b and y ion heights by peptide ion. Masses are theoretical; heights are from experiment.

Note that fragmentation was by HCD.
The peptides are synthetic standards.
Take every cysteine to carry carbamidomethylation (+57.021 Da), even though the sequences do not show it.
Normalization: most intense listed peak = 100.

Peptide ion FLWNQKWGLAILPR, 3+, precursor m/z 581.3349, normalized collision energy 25
1. (261.1598 : 19) "b_2"
2. (272.1717 : 7) "y_2"
3. (285.1921 : 2) "y_5^2+"
4. (385.2558 : 13) "y_3"
5. (447.2391 : 2) "b_3"
6. (498.3398 : 21) "y_4"
7. (502.2610 : 2) "b_7^2+"
8. (527.3320 : 5) "y_9^2+"
9. (530.7718 : 2) "b_8^2+"
10. (569.3770 : 23) "y_5"
11. (587.3138 : 2) "b_9^2+"
12. (591.3613 : 6) "y_10^2+"
13. (622.8324 : 5) "b_10^2+"
14. (648.3828 : 31) "y_11^2+"
15. (682.4610 : 2) "y_6"
16. (689.3406 : 2) "b_5"
17. (739.4825 : 10) "y_7"
18. (741.4224 : 100) "y_12^2+"
19. (797.9645 : 5) "y_13^2+"
20. (925.5618 : 6) "y_8"
21. (1060.5363 : 5) "b_8"
22. (1173.6204 : 2) "b_9"

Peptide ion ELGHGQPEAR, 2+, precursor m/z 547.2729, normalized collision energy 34
1. (175.1190 : 19) "y_1"
2. (243.1339 : 3) "b_2"
3. (246.1561 : 21) "y_2"
4. (397.6988 : 49) "y_7^2+"
5. (426.2096 : 40) "y_8^2+"
6. (437.2143 : 4) "b_4"
7. (472.2514 : 64) "y_4"
8. (482.7516 : 11) "y_9^2+"
9. (494.2358 : 3) "b_5"
10. (600.3100 : 11) "y_5"
11. (622.2944 : 13) "b_6"
12. (657.3315 : 100) "y_6"
13. (794.3904 : 11) "y_7"
14. (851.4119 : 26) "y_8"

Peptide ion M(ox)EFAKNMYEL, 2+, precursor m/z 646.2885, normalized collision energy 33
1. (132.1019 : 71) "y_1"
2. (261.1445 : 13) "y_2"
3. (277.0853 : 91) "b_2"
4. (369.1680 : 5) "b_6^2+"
5. (424.1537 : 100) "b_3"
6. (424.2078 : 11) "y_3"
7. (434.6882 : 11) "b_7^2+"
8. (495.1908 : 24) "b_4"
9. (516.2199 : 7) "b_8^2+"
10. (623.2858 : 16) "b_5"
11. (737.3287 : 65) "b_6"
12. (797.3862 : 15) "y_6"
13. (868.3692 : 82) "b_7"
14. (1015.4918 : 20) "y_8"
15. (1031.4325 : 20) "b_8"

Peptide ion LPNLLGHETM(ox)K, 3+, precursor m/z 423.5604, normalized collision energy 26
1. (147.1128 : 5) "y_1"
2. (211.1441 : 7) "b_2"
3. (294.1482 : 3) "y_2"
4. (325.1870 : 23) "b_3"
5. (331.1523 : 5) "y_5^2+"
6. (359.6631 : 7) "y_6^2+"
7. (395.1959 : 7) "y_3"
8. (416.2051 : 11) "y_7^2+"
9. (438.2711 : 5) "b_4"
10. (472.7471 : 13) "y_8^2+"
11. (524.2385 : 7) "y_4"
12. (529.7686 : 37) "y_9^2+"
13. (578.2950 : 100) "y_10^2+"
14. (661.2974 : 5) "y_5"
15. (718.3188 : 25) "y_6"
16. (831.4029 : 15) "y_7"
17. (944.4870 : 7) "y_8"
18. (1058.5299 : 4) "y_9"

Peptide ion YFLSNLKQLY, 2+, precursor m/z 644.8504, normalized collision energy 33
1. (182.0812 : 39) "y_1"
2. (295.1652 : 14) "y_2"
3. (311.1390 : 100) "b_2"
4. (423.2238 : 5) "y_3"
5. (424.2231 : 9) "b_3"
6. (497.7715 : 3) "b_8^2+"
7. (511.2551 : 3) "b_4"
8. (551.3188 : 27) "y_4"
9. (625.2980 : 4) "b_5"
10. (664.4028 : 9) "y_5"
11. (738.3821 : 10) "b_6"
12. (778.4457 : 10) "y_6"
13. (865.4778 : 31) "y_7"
14. (866.4771 : 15) "b_7"
15. (978.5618 : 30) "y_8"
16. (994.5356 : 31) "b_8"
17. (1107.6198 : 8) "b_9"
18. (1125.6302 : 6) "y_9"

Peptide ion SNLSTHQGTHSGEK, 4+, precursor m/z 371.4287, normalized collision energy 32
1. (147.1128 : 75) "y_1"
2. (167.0921 : 7) "y_3^2+"
3. (202.0822 : 55) "b_2"
4. (239.1172 : 51) "y_7^3+"
5. (276.1554 : 7) "y_2"
6. (279.1375 : 22) "y_5^2+"
7. (315.1663 : 4) "b_3"
8. (327.4897 : 24) "y_9^3+"
9. (333.1768 : 41) "y_3"
10. (355.1687 : 7) "b_10^3+"
11. (358.1721 : 13) "y_7^2+"
12. (361.1722 : 19) "y_10^3+"
13. (384.1794 : 13) "b_11^3+"
14. (390.1829 : 27) "y_11^3+"
15. (413.1961 : 22) "b_8^2+"
16. (420.2089 : 100) "y_4"
17. (422.2014 : 6) "y_8^2+"
18. (463.7200 : 4) "b_9^2+"
19. (490.7309 : 78) "y_9^2+"
20. (541.2547 : 20) "y_10^2+"
21. (557.2678 : 25) "y_5"
22. (575.7654 : 12) "b_11^2+"
23. (584.7707 : 31) "y_11^2+"
24. (715.3369 : 62) "y_7"
25. (825.3849 : 16) "b_8"
26. (843.3955 : 23) "y_8"

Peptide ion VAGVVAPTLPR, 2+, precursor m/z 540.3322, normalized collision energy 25
1. (171.1128 : 20) "b_2"
2. (228.1343 : 33) "b_3"
3. (272.1717 : 4) "y_2"
4. (292.1818 : 5) "y_5^2+"
5. (327.2027 : 53) "b_4"
6. (327.7003 : 2) "y_6^2+"
7. (377.2345 : 2) "y_7^2+"
8. (426.2711 : 14) "b_5"
9. (455.2794 : 2) "y_9^2+"
10. (486.3035 : 1) "y_4"
11. (490.7980 : 2) "y_10^2+"
12. (497.3082 : 11) "b_6"
13. (583.3562 : 69) "y_5"
14. (654.3933 : 63) "y_6"
15. (753.4617 : 100) "y_7"
16. (852.5302 : 4) "y_8"
17. (909.5516 : 27) "y_9"
18. (980.5887 : 4) "y_10"

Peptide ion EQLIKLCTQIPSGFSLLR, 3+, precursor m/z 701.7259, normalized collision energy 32
1. (175.1190 : 3) "y_1"
2. (258.1085 : 10) "b_2"
3. (371.1925 : 6) "b_3"
4. (438.7505 : 39) "y_8^2+"
5. (484.2766 : 4) "b_4"
6. (488.3191 : 4) "y_4"
7. (493.7706 : 1) "b_8^2+"
8. (495.2926 : 2) "y_9^2+"
9. (557.7999 : 2) "b_9^2+"
10. (635.3875 : 3) "y_5"
11. (692.4090 : 10) "y_6"
12. (725.4556 : 2) "b_6"
13. (779.4410 : 16) "y_7"
14. (810.4505 : 2) "y_14^2+"
15. (866.9926 : 1) "y_15^2+"
16. (876.4938 : 100) "y_8"
17. (885.4863 : 1) "b_7"
18. (923.5346 : 2) "y_16^2+"
19. (986.5339 : 2) "b_8"
20. (987.5639 : 1) "y_17^2+"
21. (989.5778 : 5) "y_9"
22. (1114.5925 : 5) "b_9"
23. (1227.6765 : 2) "b_10"

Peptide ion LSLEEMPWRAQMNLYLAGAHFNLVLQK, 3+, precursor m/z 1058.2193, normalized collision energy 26
1. (147.1128 : 67) "y_1"
2. (201.1234 : 32) "b_2"
3. (244.1656 : 35) "y_4^2+"
4. (275.1714 : 68) "y_2"
5. (388.2554 : 81) "y_3"
6. (443.2500 : 29) "b_4"
7. (499.7927 : 27) "y_8^2+"
8. (563.8220 : 43) "y_10^2+"
9. (599.3406 : 65) "y_11^2+"
10. (655.8826 : 27) "y_12^2+"
11. (793.8763 : 65) "b_13^2+"
12. (850.4184 : 94) "b_14^2+"
13. (861.5193 : 33) "y_7"
14. (931.9500 : 46) "b_15^2+"
15. (998.5782 : 70) "y_8"
16. (1126.6367 : 100) "y_10"
17. (1156.5693 : 27) "b_20^2+"
18. (1197.6738 : 86) "y_11"
19. (1213.6034 : 25) "b_10"
20. (1287.1250 : 33) "b_22^2+"
21. (1310.7579 : 84) "y_12"
22. (1341.6620 : 30) "b_11"
23. (1343.6671 : 33) "b_23^2+"
24. (1393.2013 : 71) "b_24^2+"
25. (1449.7433 : 27) "b_25^2+"
26. (1699.8295 : 32) "b_14"

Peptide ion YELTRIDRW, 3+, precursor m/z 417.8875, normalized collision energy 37
1. (205.0972 : 13) "y_1"
2. (293.1132 : 16) "b_2"
3. (361.1983 : 70) "y_2"
4. (373.2088 : 12) "y_5^2+"
5. (423.7327 : 35) "y_6^2+"
6. (476.2252 : 21) "y_3"
7. (480.2747 : 100) "y_7^2+"
8. (544.7960 : 87) "y_8^2+"
9. (589.3093 : 29) "y_4"
10. (745.4104 : 4) "y_5"

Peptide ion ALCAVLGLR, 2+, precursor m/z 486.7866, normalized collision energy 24
1. (175.1190 : 4) "y_1"
2. (185.1284 : 24) "b_2"
3. (288.2030 : 3) "y_2"
4. (345.1591 : 26) "b_3"
5. (345.2245 : 29) "y_3"
6. (394.7260 : 72) "y_7^2+"
7. (416.1962 : 10) "b_4"
8. (451.2680 : 10) "y_8^2+"
9. (458.3085 : 41) "y_4"
10. (515.2646 : 11) "b_5"
11. (557.3770 : 39) "y_5"
12. (628.4141 : 62) "y_6"
13. (788.4447 : 100) "y_7"